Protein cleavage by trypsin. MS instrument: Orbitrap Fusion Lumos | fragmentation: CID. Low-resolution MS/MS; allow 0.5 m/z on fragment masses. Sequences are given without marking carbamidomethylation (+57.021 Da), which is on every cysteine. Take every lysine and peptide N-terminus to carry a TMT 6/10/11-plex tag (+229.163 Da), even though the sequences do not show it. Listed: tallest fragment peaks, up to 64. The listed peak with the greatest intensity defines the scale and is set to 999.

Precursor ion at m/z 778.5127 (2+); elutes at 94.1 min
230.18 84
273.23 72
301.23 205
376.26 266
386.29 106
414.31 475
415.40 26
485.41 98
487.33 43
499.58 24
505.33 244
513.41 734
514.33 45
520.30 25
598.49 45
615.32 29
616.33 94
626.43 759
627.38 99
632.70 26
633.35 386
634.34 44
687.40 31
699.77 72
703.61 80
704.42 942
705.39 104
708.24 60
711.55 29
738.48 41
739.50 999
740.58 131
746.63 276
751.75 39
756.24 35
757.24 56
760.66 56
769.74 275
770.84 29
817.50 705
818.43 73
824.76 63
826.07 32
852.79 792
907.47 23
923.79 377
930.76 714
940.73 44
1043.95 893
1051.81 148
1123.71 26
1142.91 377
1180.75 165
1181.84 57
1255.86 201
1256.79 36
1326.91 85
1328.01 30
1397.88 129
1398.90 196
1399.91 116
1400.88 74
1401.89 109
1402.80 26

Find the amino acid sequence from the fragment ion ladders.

The uncharged mass of the precursor at m/z 778.5127 (2+) is 1555.011 Da.

The y-ion series, read from the C-terminus, with a start of 19.018 (water plus a proton):
y1 376.26: +357.24 = K(+229.16)
y2 505.33: +129.07 = E
y3 633.35: +128.02 = Q
y4 704.42: +71.07 = A
y5 817.50: +113.08 = L/I
y6 930.76: +113.26 = L/I
y8 1142.91: +212.15 = possibly D + P, or L/I + V
y9 1255.86: +112.95 = L/I
Gap between the last y ion and the whole peptide (MH+): 300.16 = A with the terminal +229.16

b ions in order from the N-terminus, measured from a proton (1.007):
b1 301.23: +300.22 = A with the terminal +229.16
b2 414.31: +113.08 = L/I
b3 513.41: +99.10 = V
b4 626.43: +113.02 = L/I
b5 739.50: +113.07 = L/I
b6 852.79: +113.29 = L/I
b7 923.79: +71.00 = A
b8 1051.81: +128.02 = Q
b9 1180.75: +128.94 = E
From: last b ion; to: whole peptide (MH+ - H2O); difference: 357.26 = K(+229.16)

We match the spectrum to ALVLLIAQEK, calculated mass 1555.011 Da. The ladders do not distinguish L from I.

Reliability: high, 99%
Interpreted peaks: b5 739.50 | y4 704.42 | b6 852.79 | b4 626.43 | b3 513.41 | y6 930.76 | y5 817.50 | b2 414.31 | y3 633.35 | b7 923.79 | y8 1142.91 | parent-H2O++ 769.74 | y1 376.26 | y2 505.33 | b1 301.23 | y9 1255.86 | b9 1180.75 | b8 1051.81 | b5 isotope 740.58 | a2 386.29 | y4 isotope 705.39 | b4 isotope 627.38 | a3 485.41 | y3-NH3 616.33 | y5 isotope 818.43 | a1 273.23 | b9 isotope 1181.84 | b3 isotope 514.33 | a4 598.49 | y3 isotope 634.34 | y2-H2O 487.33 | y9 isotope 1256.79 | y4-NH3 687.40 | a5 711.55 | y3-H2O 615.32 | b2 isotope 415.40